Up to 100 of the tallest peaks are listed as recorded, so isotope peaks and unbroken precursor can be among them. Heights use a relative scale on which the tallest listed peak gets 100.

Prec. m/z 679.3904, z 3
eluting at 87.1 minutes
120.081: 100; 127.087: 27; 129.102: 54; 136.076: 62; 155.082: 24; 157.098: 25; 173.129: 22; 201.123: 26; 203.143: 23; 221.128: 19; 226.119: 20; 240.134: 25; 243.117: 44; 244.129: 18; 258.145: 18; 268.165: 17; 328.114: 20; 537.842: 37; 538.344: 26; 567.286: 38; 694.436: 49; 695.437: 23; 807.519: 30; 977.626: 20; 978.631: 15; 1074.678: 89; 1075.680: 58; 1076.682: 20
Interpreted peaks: 120.081: imm(F), 127.087: PG-CO internal, 129.102: a(2), 155.082: PG internal, 157.098: b(2), 173.129: SL-CO internal, 201.123: SL internal, 226.119: b(3)-H2O, 240.134: GSL-H2O internal, 244.129: b(3), 258.145: GSL internal, 268.165: PGL internal, 537.842: y(10)++, 538.344: y(10)++ 13C, 694.436: y(6), 695.437: y(6) 13C, 807.519: y(7), 977.626: y(9), 978.631: y(9) 13C, 1074.678: y(10), 1075.680: y(10) 13C, 1076.682: y(10) 13C2
Possible peptides:
1. VGSLLEDTFPGLLGLHVLR: highly likely
Modified residues: none
Molecular formula: C94H154N24O26
Error: +1.4 ppm
Matched intensity: 78%
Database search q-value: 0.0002
Species: Equus caballus
Precursor neutral mass: 2035.149 Da
Order not shown by the fragments: V1-G2, L4-F9, G11-L12, G14-R19

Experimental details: Sample: Equus caballus. Sample conditions: material: synovial fluid; extract: ProteoMiner depleted. Cleavage enzyme: trypsin. Tandem mass spectra were obtained on Q Exactive.